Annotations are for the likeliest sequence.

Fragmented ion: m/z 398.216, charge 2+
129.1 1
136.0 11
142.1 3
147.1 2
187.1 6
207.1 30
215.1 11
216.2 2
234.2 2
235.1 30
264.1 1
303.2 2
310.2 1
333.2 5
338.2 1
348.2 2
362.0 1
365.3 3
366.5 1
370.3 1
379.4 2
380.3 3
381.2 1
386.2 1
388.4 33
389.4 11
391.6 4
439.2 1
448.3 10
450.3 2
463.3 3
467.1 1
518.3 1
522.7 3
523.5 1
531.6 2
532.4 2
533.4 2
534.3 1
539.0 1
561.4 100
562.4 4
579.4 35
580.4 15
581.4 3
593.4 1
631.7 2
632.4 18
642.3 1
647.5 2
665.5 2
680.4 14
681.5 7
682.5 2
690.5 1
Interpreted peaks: 234.2 y2 +SK | 333.2 y3 +V | 448.3 y4 +D | 561.4 y5 +L | 632.4 y6 +A | 235.1 b2 +YA | 348.2 b3 +L | 463.3 b4 +D | 207.1 a2
Leading candidate: YALDVSK
Estimated probability: 99%
Other possibilities: none
Modifications: none
Molecular formula: C36H58N8O12
Theoretical neutral mass: 794.4174 Da
Matched intensity: 49%
Bond coverage: 5 of 6
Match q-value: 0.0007
Taxon: Butyrivibrio fibrisolvens
Precursor neutral mass: 794.417 Da
Residues the ladder does not order: S6-K7

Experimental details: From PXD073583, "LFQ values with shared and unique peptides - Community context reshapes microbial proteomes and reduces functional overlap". Experimental condition: medium: YCFA medium. Digested with trypsin. Fragmentation method: CID. Fragment m/z values are accurate only to about 0.5.